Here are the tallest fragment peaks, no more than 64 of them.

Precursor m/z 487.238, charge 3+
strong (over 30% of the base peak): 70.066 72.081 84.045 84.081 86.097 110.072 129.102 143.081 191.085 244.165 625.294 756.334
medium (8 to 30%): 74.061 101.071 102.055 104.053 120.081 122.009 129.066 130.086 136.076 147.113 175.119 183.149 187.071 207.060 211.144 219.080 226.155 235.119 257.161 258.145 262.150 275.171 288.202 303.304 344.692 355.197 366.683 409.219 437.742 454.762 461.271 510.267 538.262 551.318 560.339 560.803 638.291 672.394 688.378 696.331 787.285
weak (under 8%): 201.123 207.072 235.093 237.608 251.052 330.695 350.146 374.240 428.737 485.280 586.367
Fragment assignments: 147.113 = y1 +K | 74.061 = y1^2 | 275.171 = y2 +Q | 374.240 = y3 +V | 461.271 = y4 +S | 560.339 = y5 +V | 235.119 = b2 +HP | 638.291 = b6 | 787.285 = b7 +C(+45.99) | 129.102 = y1-H2O | 130.086 = y1-NH3 | 257.161 = y2-H2O | 258.145 = y2-NH3 | 70.066 = Imm-P | 72.081 = Imm-V | 84.045 = Imm-Q-NH3 | 84.081 = Imm-K-NH3 | 86.097 = Imm-L/I | 101.071 = Imm-Q | 110.072 = Imm-H
Possible identities:
1. HPSSTQC(+45.99)LVSVQK, very high
Explained intensity: 46% | Bond coverage: 8 of 12 | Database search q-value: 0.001 | From protein: Nuclear mitotic apparatus protein 1 (Numa1, E9Q7G0) | Location: 74-86 | Organism: Mus musculus | Order not fixed by the main ion series: H1-P2, S3-Q6

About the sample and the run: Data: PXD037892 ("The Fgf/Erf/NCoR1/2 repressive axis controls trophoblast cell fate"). The sample analysed here came from Mus musculus. Protein cleavage by trypsin. The fragmentation method was HCD.